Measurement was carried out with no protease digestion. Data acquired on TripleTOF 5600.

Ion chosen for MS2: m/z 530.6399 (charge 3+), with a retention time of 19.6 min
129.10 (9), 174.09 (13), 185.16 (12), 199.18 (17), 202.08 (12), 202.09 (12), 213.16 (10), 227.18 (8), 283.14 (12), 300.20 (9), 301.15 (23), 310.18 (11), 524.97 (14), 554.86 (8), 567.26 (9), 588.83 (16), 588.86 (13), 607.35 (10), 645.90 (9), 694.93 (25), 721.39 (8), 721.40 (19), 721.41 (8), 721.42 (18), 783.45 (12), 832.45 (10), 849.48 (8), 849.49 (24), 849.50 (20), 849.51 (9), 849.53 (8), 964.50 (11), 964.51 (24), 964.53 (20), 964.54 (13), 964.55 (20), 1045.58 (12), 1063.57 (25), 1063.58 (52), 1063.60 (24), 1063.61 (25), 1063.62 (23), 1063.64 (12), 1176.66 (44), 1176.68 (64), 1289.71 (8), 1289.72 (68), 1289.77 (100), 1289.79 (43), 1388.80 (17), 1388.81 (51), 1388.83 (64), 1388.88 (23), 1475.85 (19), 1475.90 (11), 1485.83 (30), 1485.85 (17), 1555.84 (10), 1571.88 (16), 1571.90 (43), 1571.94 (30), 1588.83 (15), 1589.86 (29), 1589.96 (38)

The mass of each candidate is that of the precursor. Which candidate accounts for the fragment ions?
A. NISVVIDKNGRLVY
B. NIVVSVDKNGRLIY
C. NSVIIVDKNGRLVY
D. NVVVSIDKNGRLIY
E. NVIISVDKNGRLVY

NSVIIVDKNGRLVY, labeled C.

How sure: secure
Explained peaks: 1289.77 -> y11+, 1176.68 -> y10+, 1388.83 -> y12+, 1063.58 -> y9+, 694.93 -> y12++, 849.49 -> y7+, 301.15 -> b3+, 964.53 -> y8+, 1475.85 -> y13+, 721.40 -> y6+, 588.83 -> y10++, 524.97 -> prec-NH3+++, 174.09 -> a2+, 202.08 -> b2+, 1045.58 -> y9-H2O+, 283.14 -> b3-H2O+, 832.45 -> y7-NH3+, 607.35 -> y5+